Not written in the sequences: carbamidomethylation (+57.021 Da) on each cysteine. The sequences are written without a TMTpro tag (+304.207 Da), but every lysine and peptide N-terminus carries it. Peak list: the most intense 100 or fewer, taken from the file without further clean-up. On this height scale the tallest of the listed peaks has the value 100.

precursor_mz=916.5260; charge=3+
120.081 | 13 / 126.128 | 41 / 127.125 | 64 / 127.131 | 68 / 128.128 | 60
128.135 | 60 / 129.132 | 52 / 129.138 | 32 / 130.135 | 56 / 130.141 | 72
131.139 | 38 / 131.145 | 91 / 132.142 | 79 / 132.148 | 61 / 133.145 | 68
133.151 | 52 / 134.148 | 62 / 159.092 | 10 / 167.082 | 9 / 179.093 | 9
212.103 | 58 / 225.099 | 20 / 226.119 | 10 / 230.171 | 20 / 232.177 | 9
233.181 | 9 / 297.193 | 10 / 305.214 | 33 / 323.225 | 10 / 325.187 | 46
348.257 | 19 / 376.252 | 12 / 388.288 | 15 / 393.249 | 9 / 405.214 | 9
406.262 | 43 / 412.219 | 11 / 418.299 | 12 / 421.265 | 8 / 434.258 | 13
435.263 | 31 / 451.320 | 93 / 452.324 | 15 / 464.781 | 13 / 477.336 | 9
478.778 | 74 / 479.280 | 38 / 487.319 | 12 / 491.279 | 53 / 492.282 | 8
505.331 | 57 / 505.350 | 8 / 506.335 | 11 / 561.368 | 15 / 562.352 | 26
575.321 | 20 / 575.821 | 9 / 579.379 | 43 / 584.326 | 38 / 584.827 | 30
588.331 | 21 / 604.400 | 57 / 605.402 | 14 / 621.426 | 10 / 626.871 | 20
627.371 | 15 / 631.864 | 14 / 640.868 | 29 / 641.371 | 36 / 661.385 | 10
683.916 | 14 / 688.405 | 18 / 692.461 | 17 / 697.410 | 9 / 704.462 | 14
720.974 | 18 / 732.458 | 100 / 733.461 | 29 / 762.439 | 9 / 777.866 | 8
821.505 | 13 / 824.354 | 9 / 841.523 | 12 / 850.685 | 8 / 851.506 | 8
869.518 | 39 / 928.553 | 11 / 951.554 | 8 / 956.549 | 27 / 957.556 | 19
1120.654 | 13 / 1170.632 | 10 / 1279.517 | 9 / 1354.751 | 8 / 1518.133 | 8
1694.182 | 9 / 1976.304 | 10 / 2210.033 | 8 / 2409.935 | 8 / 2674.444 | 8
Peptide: TVVQHSPNLIFSGIEEIQK
P(correct): 0.99
Formula: C112[13C]14H205N27[15N]4O36
Calculated mass: 2746.5515 Da
Error: +1.7 ppm
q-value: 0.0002
Organism: Rattus norvegicus
Neutral mass: 2746.556 Da
Labelled peaks: b4 732.458; y1 451.320; reporter 131.145; reporter 132.142; b6 2+ 478.778; reporter 130.141; reporter 127.131; reporter 133.145; reporter 127.125; reporter 134.148; reporter 132.148; reporter 128.135; reporter 128.128; internal PN 212.103; b2 505.331; b3 604.400; reporter 130.135; reporter 133.151; reporter 129.132; internal PNL 325.187; y2 579.379; b1 406.262; reporter 126.128; b5 869.518; b6 2+ M+1 479.280; b8 2+ 584.326; reporter 131.139; b9 2+ M+1 641.371; whole tag 305.214; reporter 129.138; b5 2+ 435.263; b8 2+ M+1 584.827; b9 2+ 640.868; b4 M+1 733.461; b6 956.549; y2-NH3 562.352; internal HS 225.099; b8-H2O 2+ 575.321; b6 M+1 957.556; b10-H2O 2+ 688.405; y3 692.461; y1 M+1 452.324; y2-H2O 561.368; b9-H2O 2+ 631.864; b3 M+1 605.402; a4 704.462; imm. F 120.081; y4 821.505; y7 1120.654; b2-H2O 487.319; a5 841.523; b2 M+1 506.335; a6 928.553; internal SPNL 412.219; a2 477.336; b10 2+ 697.410; internal IFSG 405.214; b11-NH3 2+ 762.439; b8-H2O 2+ M+1 575.821; y9 1354.751; b5-H2O 851.506

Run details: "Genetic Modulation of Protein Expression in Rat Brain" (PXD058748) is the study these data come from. The sample was taken from Rattus norvegicus. Sample details: material: whole brain. The enzyme used for digestion was trypsin. Fragment spectra were generated by HCD and measured on Orbitrap Fusion.